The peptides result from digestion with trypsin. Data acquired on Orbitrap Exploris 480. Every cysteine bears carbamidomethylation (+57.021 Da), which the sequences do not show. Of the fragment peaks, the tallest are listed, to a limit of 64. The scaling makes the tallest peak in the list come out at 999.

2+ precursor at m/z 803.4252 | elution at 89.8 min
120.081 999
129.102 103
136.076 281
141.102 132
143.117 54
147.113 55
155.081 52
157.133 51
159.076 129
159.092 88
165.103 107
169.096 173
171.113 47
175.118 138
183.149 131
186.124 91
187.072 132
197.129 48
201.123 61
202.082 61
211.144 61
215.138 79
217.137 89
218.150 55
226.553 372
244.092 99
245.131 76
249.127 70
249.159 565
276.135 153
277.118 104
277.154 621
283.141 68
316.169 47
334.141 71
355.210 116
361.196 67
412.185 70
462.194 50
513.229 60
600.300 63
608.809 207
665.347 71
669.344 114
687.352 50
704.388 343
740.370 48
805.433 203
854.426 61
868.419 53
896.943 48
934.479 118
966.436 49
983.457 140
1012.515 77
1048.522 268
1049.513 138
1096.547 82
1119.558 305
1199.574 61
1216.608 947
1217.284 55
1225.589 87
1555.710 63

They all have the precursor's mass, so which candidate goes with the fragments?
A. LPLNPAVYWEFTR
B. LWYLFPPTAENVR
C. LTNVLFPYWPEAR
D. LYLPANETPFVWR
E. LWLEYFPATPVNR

Option D: LYLPANETPFVWR. Compare the matched b and y ions: 2 for A, 1 for B, 2 for C, 11 for D and 1 for E.

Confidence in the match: secure, 99%
Peak assignments:
ion	m/z
F immonium	120.08
Y immonium	136.08
int PA-CO	141.10
W immonium	159.09
int PA	169.10
y1	175.12
int LP-CO	183.15
int LP	211.14
int NE	244.09
a2	249.16
b2	277.15
int PAN	283.14
y2	361.20
int PANE	412.19
int PANET	513.23
y10-NH3++	600.30
y10++	608.81
y11++	665.35
y5-NH3	687.35
y5	704.39
y6	805.43
y7	934.48
y8	1048.52
y9	1119.56
y10-NH3	1199.57
y10	1216.61